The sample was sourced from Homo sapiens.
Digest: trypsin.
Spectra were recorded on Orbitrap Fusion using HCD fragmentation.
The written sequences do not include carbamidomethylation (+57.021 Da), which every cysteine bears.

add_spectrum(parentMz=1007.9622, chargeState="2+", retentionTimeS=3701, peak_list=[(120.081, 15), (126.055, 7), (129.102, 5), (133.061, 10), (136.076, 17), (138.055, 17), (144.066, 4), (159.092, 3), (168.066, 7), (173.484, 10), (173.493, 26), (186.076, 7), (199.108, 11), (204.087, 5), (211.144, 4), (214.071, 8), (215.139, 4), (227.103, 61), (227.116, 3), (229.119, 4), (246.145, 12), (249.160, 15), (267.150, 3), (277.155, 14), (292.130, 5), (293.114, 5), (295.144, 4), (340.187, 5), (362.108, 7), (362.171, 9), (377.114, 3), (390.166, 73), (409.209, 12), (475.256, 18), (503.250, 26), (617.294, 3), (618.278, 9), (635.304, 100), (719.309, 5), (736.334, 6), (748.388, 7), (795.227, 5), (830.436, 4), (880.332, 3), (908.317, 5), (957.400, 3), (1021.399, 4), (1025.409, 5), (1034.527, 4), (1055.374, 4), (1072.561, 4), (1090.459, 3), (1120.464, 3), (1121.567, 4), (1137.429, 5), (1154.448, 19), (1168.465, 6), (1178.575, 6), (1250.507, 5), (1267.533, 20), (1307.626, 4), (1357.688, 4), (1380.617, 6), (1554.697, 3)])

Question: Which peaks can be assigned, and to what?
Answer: 133.061 -> y1+ +N, 246.145 -> y2+ +L, 409.209 -> y3+ +Y, 635.304 -> y5+ +PE, 748.388 -> y6+ +I, 736.334 -> b6+, 1025.409 -> b8+ +CE, 1154.448 -> b9+ +E, 1267.533 -> b10+ +L, 1380.617 -> b11+ +I, 229.119 -> y2-NH3+, 617.294 -> y5-H2O+, 618.278 -> y5-NH3+, 719.309 -> b6-NH3+, 1090.459 -> b9-CH4SO+, 1137.429 -> b9-NH3+, 1250.507 -> b10-NH3+, 340.187 -> int(IPE), 377.114 -> int(M(ox)DN), 390.166 -> int(PEY), 503.250 -> int(IPEY), 120.081 -> Imm-F, 136.076 -> Imm-Y

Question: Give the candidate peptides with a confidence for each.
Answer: VFIM(ox)DNCEELIPEYLN
How sure: firm, 99%

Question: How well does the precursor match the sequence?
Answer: Against the calculated m/z of 1007.9605, the error is +1.7 ppm.

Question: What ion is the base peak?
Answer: m/z 635.304 is labelled y5+, which refers to the last 5 residues (PEYLN), charge 1+.

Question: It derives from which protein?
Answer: Heat shock protein HSP 90-alpha (HSP90AA1, P07900), residues 368 to 383.

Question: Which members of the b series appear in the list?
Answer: b6, b8, b9, b10 and b11.